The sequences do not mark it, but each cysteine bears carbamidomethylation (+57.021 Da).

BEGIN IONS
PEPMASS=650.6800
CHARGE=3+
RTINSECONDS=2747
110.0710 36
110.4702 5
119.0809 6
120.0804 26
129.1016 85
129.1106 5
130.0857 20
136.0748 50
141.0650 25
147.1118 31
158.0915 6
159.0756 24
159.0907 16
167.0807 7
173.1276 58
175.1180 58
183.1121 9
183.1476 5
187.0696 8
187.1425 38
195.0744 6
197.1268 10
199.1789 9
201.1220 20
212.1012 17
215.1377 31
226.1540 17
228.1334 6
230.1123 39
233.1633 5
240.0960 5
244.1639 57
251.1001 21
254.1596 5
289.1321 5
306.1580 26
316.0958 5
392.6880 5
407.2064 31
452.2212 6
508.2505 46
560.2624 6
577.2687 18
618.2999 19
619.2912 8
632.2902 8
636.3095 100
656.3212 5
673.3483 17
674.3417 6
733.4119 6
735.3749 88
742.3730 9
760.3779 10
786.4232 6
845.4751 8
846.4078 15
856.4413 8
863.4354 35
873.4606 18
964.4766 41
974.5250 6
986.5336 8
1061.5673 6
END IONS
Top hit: SLKDNTTLLTQVQTTMR (near certain)
Cleavages seen: 11 of 16
Source protein: Dynactin subunit 2 (DCTN2, Q13561)
Neutral mass: 1949.018 Da
Order not shown by the fragments: S1-L2, K3-T7
Interpreted peaks: y1 (175.12); y2 (306.16); y3 (407.21); y4 (508.25); y5 (636.31); y6 (735.37); y7 (863.44); y8 (964.48); b2 (201.12); b7 (760.38); b8 (873.46); y1-NH3 (158.09); y2-NH3 (289.13); y5-H2O (618.30); y7-NH3 (846.41); b2-H2O (183.11); b7-H2O (742.37); b8-NH3 (856.44); a2 (173.13); internal-TL-CO (187.14); internal-TL-H2O (197.13); internal-TQ-H2O (212.10); internal-TL (215.14); internal-QV (228.13); internal-TQ (230.11)

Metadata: The sample under study is from Homo sapiens. Method used for fragmentation: HCD.